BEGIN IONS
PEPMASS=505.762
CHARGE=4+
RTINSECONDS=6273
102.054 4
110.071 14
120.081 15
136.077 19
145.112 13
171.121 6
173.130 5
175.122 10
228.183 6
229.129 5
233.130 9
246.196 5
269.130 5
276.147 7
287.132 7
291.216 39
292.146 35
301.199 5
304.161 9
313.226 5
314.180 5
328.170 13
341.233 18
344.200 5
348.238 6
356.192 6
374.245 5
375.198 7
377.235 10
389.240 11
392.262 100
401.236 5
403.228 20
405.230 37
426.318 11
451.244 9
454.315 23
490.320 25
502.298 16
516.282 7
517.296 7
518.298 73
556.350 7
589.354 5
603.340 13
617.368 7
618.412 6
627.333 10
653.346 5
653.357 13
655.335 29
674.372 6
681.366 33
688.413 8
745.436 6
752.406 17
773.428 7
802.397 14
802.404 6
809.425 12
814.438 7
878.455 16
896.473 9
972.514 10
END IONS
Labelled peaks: immonium E = 102.054, immonium H = 110.071, immonium F = 120.081, immonium Y = 136.077, y1 = 175.122, b1 = 276.147, y2-NH3 = 287.132, y2 = 304.161, b4++ = 328.170, b2 = 389.240, y3 = 403.228, b6++ = 451.244, y4 = 502.298, y5 = 603.340, b4 = 655.335, y6 = 674.372, b5 = 802.404, b13++ = 809.425, b7 = 972.514
First choice: [+144.1021]-MLEHFVAPYNATVVER [confident]
Chemical formula: C89[13C]3H142N23[15N]O25S
Monoisotopic mass: 2019.0370 Da
Cleavages seen: 12 of 15
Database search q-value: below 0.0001
Taxon: Acidithiobacillus ferrooxidans
Measured neutral mass: 2019.019 Da

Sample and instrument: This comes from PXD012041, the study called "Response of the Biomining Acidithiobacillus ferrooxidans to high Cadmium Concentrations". The sample material stems from Acidithiobacillus ferrooxidans ATCC 53993. The peptides come from proteins digested with trypsin. The mass spectrometer used for acquisition was TripleTOF 5600.